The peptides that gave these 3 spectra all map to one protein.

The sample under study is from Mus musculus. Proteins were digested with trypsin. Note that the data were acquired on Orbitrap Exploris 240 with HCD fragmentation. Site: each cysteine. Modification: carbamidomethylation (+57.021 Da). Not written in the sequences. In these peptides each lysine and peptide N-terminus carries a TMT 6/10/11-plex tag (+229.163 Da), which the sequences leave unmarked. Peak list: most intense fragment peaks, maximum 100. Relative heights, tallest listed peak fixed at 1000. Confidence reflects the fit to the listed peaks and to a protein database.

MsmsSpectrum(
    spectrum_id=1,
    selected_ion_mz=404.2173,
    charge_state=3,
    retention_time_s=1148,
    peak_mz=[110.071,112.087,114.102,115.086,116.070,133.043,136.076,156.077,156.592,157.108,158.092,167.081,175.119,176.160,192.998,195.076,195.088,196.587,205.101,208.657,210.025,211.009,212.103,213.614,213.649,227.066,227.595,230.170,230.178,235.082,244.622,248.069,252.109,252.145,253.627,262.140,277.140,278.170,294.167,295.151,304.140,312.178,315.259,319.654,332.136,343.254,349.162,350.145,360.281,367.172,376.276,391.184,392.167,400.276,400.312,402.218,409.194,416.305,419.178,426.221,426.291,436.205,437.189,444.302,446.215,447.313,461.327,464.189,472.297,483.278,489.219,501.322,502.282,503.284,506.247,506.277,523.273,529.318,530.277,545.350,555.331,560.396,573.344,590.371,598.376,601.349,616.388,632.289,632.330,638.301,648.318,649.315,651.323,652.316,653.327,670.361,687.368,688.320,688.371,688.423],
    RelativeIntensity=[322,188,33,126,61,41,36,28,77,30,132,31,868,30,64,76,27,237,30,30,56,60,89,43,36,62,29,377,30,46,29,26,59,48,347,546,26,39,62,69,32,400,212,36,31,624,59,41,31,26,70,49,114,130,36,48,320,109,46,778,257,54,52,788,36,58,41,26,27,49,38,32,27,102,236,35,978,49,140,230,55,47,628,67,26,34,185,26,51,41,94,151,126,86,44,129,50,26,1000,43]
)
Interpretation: LTEDPNHR (prob. 99%)
Annotation: H immonium at 110.071 | R-NH3 immonium at 112.087 | y2++ at 156.592 | y1-H2O at 157.108 | y1-NH3 at 158.092 | y1 at 175.119 | y3-NH3++ at 205.101 | internal PN at 212.103 | y3++ at 213.614 | intact tag at 230.170 | internal NH at 252.109 | y4-NH3++ at 253.627 | y4++ at 262.140 | y2-H2O at 294.167 | y2-NH3 at 295.151 | y2 at 312.178 | a1 at 315.259 | y5++ at 319.654 | b1 at 343.254 | internal PNH at 349.162 | y3-NH3 at 409.194 | a2 at 416.305 | y3 at 426.221 | b2-H2O at 426.291 | b2 at 444.302 | internal DPNH at 464.189 | y4-NH3 at 506.247 | y4 at 523.273 | a3 at 545.350 | b3-H2O at 555.331 | b3 at 573.344 | y5 at 638.301 | b4-H2O at 670.361 | b4 at 688.371

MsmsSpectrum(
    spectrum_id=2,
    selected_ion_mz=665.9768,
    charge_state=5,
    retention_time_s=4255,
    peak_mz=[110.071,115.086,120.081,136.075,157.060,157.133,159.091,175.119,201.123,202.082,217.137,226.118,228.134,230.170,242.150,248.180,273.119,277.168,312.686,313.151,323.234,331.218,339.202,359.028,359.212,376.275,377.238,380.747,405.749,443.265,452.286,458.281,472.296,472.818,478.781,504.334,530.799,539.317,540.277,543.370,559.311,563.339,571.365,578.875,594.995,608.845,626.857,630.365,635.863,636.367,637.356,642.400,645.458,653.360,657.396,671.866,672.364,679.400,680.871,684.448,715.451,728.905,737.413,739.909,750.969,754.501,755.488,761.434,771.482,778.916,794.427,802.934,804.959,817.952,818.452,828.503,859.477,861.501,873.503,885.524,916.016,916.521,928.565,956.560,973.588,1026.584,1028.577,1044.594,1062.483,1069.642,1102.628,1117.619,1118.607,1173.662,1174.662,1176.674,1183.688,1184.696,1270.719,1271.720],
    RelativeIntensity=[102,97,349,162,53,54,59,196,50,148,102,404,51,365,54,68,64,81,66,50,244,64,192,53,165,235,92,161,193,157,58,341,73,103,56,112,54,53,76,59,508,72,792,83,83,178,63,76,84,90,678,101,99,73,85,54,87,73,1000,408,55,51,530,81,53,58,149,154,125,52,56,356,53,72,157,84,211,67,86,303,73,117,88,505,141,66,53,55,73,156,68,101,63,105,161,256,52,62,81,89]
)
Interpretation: EVILSGGAINSPQLLMLSGVGNADDLRK (prob. 99%)
Annotation: internal LS at 201.123 | internal NS at 202.082 | internal PQ at 226.118 | internal IN at 228.134 | intact tag at 230.170 | internal QL at 242.150 | internal SGGA at 273.119 | internal SPQ at 313.151 | y3++ at 323.234 | a1 at 331.218 | internal PQL at 339.202 | b1 at 359.212 | y1 at 376.275 | y4++ at 380.747 | internal PQLL at 452.286 | b2 at 458.281 | y7++ at 530.799 | a3 at 543.370 | y8++ at 559.311 | b3 at 571.365 | y9++ at 608.845 | y10++ at 637.356 | y3 at 645.458 | y11-H2O++ at 671.866 | y11-NH3++ at 672.364 | y11++ at 680.871 | b4 at 684.448 | y12-NH3++ at 728.905 | y12++ at 737.413 | b5 at 771.482 | y13-NH3++ at 794.427 | y13++ at 802.934 | b6 at 828.503 | y14++ at 859.477 | b7 at 885.524 | y15++ at 916.016 | y15++ isotope at 916.521 | a8 at 928.565 | b8 at 956.560 | y17++ at 1028.577 | b9 at 1069.642 | y8 at 1117.619 | b10 at 1183.688 | b10 isotope at 1184.696 | b11 at 1270.719 | b11 isotope at 1271.720
Likely interfering peptide: ELVALMSAIR (2+), giving y1 at 175.119 | b2 at 472.296 | b4 at 642.400 | b5 at 755.488 | y7 at 761.434 | y9 at 973.588 | b8 at 1044.594

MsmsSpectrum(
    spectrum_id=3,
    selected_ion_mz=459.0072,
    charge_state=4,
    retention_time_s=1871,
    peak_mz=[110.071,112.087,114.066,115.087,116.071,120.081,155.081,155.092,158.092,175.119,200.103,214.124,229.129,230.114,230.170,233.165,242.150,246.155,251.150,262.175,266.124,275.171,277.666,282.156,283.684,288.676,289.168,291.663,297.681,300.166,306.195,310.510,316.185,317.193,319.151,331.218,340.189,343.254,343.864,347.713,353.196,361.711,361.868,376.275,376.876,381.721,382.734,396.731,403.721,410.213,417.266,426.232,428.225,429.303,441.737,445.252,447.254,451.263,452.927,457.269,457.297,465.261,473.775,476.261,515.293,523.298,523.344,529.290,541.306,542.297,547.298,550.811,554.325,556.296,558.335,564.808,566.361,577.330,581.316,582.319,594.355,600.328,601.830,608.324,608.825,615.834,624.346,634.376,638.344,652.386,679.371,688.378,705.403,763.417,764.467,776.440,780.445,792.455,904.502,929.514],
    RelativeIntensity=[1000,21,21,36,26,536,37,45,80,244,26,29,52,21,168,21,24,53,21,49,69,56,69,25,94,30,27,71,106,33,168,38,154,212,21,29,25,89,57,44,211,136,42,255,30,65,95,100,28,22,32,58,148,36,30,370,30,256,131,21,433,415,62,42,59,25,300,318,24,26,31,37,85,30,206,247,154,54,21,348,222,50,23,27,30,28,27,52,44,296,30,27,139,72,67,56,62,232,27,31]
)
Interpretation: TNHPLHQAFLQAAR (prob. 99%)
Annotation: H immonium at 110.071 | R-NH3 immonium at 112.087 | F immonium at 120.081 | y1-NH3 at 158.092 | y1 at 175.119 | internal QA at 200.103 | y2-NH3 at 229.129 | intact tag at 230.170 | internal LQ at 242.150 | y2 at 246.155 | internal LH at 251.150 | internal HQ at 266.124 | b3++ at 291.663 | y3-NH3 at 300.166 | b6+++ at 310.510 | y3 at 317.193 | b1 at 331.218 | b4++ at 340.189 | b7+++ at 353.196 | b8+++ at 376.876 | b5++ at 396.731 | a2 at 417.266 | y4-NH3 at 428.225 | y4 at 445.252 | b6++ at 465.261 | internal PLHQ at 476.261 | b7++ at 529.290 | y5-NH3 at 541.306 | internal PLHQA at 547.298 | a3 at 554.325 | b8-NH3++ at 556.296 | y5 at 558.335 | b8++ at 564.808 | b3 at 582.319 | b9++ at 638.344 | b4 at 679.371 | y6-NH3 at 688.378 | y6 at 705.403 | y7 at 776.440 | b5 at 792.455 | y8 at 904.502 | b6 at 929.514

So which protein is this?
Choline dehydrogenase, mitochondrial (Chdh, Q8BJ64).

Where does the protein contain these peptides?
LTEDPNHR (61-68), TNHPLHQAFLQAAR (196-209), EVILSGGAINSPQLLMLSGVGNADDLRK (293-320).

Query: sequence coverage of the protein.
50 of 596 amino acid residues (8%).